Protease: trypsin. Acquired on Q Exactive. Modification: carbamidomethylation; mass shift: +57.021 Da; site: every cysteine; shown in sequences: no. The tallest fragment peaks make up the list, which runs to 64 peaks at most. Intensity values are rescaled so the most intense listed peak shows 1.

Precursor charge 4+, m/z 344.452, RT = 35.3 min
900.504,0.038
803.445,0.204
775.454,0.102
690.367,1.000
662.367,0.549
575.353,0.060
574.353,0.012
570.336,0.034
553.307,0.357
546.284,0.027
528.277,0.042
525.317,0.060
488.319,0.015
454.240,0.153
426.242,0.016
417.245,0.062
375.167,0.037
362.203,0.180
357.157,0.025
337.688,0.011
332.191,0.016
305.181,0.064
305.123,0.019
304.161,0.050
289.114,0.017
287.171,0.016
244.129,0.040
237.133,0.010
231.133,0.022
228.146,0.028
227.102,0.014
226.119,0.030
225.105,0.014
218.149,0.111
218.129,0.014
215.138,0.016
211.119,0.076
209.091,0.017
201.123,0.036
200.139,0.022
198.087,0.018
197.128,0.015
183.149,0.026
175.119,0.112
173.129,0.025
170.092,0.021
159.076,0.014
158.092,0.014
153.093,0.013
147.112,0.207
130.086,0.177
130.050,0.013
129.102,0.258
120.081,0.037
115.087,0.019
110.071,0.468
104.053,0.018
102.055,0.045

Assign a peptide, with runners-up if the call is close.
ARPEVHLPLGSAK
P(correct): 0.99

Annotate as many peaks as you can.
m/z 102.06: immonium E
m/z 110.07: immonium H
m/z 129.10: y_1-H2O
m/z 130.09: y_1-NH3
m/z 147.11: y_1
m/z 153.09: y_3++
m/z 159.08: int(SA)
m/z 200.14: y_2-H2O
m/z 201.12: y_2-NH3
m/z 209.09: int(PE-H2O)
m/z 211.12: b_2-NH3
m/z 218.15: y_2
m/z 227.10: int(PE)
m/z 228.15: b_2
m/z 237.13: int(VH)
m/z 287.17: y_3-H2O
m/z 305.18: y_3
m/z 362.20: y_4
m/z 426.24: a_4
m/z 454.24: b_4
m/z 525.32: a_5
m/z 553.31: b_5
m/z 662.37: a_6
m/z 690.37: b_6
m/z 775.45: a_7
m/z 803.45: b_7
m/z 900.50: b_8

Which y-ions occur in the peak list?
y1, y2, y3 and y4.

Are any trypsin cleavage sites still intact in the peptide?
None present.